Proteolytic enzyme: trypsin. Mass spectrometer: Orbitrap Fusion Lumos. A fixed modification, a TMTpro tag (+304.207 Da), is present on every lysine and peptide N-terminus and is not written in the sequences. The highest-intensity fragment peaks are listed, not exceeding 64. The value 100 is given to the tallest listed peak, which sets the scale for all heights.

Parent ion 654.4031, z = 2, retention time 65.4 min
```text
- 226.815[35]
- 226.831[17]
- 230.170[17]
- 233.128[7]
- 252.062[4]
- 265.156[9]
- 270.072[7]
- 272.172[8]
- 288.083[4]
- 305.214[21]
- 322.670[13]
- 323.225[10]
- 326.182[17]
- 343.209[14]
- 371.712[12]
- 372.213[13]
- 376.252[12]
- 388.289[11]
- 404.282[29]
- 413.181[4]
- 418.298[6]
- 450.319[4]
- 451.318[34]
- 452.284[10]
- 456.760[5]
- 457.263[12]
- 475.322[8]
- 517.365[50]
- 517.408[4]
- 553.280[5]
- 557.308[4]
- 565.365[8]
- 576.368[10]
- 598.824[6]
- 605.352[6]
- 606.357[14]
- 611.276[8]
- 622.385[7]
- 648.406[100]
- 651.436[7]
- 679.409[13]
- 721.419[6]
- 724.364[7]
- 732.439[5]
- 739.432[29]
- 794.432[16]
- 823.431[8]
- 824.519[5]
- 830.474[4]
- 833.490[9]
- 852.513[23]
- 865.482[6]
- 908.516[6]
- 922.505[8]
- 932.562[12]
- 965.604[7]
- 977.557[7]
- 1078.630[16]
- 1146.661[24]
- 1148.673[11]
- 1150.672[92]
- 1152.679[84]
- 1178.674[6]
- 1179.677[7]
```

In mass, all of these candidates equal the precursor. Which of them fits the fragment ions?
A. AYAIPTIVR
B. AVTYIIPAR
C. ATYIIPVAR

B. Totals of matched b and y ions: 2 for A, 10 for B and 2 for C.

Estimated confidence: 99%
Fragment ions: [(343.209, "y3"), (732.439, "y6"), (833.490, "y7"), (932.562, "y8"), (376.252, "b1"), (475.322, "b2"), (576.368, "b3"), (739.432, "b4"), (852.513, "b5"), (965.604, "b6"), (326.182, "y3-NH3"), (721.419, "b4-H2O"), (824.519, "a5"), (305.214, "intact tag")]
Probable second peptide in the scan: VIMPYSTADGGNK [z=3] - y1 451.318, b2 517.365, y2 565.365, y3 622.385, b3 648.406, y4 679.409, y5 794.432